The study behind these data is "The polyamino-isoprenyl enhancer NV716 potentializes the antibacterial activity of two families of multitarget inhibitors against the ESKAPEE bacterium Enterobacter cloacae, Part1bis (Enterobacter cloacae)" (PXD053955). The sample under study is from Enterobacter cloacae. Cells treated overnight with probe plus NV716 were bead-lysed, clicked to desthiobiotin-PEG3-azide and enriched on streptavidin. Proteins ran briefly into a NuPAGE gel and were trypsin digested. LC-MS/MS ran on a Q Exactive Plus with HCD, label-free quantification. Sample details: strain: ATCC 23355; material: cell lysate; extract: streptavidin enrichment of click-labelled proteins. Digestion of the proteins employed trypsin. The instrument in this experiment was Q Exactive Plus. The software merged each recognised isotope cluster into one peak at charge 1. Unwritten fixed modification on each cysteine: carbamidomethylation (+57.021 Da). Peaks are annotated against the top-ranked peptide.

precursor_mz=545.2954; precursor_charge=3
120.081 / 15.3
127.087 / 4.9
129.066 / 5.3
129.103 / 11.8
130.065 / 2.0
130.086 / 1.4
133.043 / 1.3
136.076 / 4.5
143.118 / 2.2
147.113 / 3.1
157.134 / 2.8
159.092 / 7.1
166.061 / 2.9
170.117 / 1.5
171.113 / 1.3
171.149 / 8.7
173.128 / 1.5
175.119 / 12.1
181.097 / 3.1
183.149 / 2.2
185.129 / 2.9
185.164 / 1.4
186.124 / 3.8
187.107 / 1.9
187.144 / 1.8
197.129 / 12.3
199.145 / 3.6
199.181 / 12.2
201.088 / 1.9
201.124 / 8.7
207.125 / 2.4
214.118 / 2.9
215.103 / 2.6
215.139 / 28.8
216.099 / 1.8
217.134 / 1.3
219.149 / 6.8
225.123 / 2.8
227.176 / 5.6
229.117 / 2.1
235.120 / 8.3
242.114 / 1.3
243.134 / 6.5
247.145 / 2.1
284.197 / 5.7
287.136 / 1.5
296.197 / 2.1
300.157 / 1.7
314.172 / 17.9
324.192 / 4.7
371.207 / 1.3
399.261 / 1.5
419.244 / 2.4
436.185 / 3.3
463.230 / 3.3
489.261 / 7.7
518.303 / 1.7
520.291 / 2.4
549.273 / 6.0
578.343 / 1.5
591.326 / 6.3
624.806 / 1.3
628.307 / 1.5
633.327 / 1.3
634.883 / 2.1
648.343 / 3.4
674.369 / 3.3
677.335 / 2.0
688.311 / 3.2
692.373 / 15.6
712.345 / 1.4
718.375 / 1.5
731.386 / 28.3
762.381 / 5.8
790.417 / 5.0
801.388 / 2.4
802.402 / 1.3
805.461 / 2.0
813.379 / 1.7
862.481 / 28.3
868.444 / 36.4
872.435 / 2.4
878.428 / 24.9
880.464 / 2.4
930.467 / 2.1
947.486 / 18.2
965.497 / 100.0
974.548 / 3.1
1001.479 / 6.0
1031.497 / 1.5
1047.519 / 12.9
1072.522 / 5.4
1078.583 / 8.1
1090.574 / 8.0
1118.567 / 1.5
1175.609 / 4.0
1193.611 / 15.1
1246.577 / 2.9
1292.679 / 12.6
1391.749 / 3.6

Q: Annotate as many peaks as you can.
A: {"y1 +R": 175.119, "y5": 674.369, "y6 +G": 731.386, "y7 +H": 868.444, "y8 +P": 965.497, "y9 +I": 1078.583, "y10 +D": 1193.611, "y11 +V": 1292.679, "y12 +V": 1391.749, "b2 +EI": 243.134, "y8-H2O": 947.486, "y10-H2O": 1175.609, "b2-H2O": 225.123, "b3-H2O": 324.192, "a2": 215.139, "VV-CO internal": 171.149, "VD-CO internal": 187.107, "VV internal": 199.145, "EA internal": 201.088, "DI-CO internal": 201.124, "PH-CO internal": 207.125, "VD internal": 215.103, "DI internal": 229.117, "PH internal": 235.120, "VVD internal": 314.172, "AWL internal": 371.207, "DIPH internal": 463.230, "immonium W": 159.092}

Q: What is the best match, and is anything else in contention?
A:
- EIVVDIPHGEAWLR (almost certain)

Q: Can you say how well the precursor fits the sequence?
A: The mass error is +1.2 ppm, as the calculated m/z is 545.2947.

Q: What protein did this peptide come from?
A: NAD(P)H-flavin reductase (WP5S18C02_46990, A0A6S5JTA2), residues 86 to 99 (shared; other genes: 3).

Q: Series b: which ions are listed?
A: b2.